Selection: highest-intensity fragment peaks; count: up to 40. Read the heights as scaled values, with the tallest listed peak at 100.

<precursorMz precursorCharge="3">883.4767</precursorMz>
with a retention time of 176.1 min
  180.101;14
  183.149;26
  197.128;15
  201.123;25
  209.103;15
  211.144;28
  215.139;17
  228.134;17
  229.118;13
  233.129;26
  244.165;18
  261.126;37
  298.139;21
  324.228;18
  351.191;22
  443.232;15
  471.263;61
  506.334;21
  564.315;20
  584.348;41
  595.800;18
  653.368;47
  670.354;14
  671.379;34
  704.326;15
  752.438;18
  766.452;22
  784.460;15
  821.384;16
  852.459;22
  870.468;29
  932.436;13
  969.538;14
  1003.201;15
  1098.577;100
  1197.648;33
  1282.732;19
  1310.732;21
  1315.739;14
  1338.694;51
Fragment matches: y11 (1338.69), b6 (670.35), b8 +LS (870.47), b9 +V (969.54), b10 +E (1098.58), b11 +V (1197.65), b12 +L (1310.73), b8-H2O (852.46), a12 (1282.73), int PYNTEV (704.33)
Potential peptides:
  LADRVDLSVEVLPYNTEVIDFIK: very likely, 90%
Mods: none; Precursor mass error: -1.0 ppm; Backbone bonds with an ion: 6 of 22; Species: Chlorobaculum tepidum; Precursor neutral mass: 2647.408 Da; Order not shown by the fragments: L1-D6, L7-S8, P13-K23

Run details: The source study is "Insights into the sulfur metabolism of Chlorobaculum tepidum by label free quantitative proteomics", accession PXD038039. The analysed material came from Chlorobaculum tepidum TLS. Sample details: material: whole cell lysate; time: 20 hours post incubation. Proteolytic enzyme: trypsin. Fragmentation used: HCD.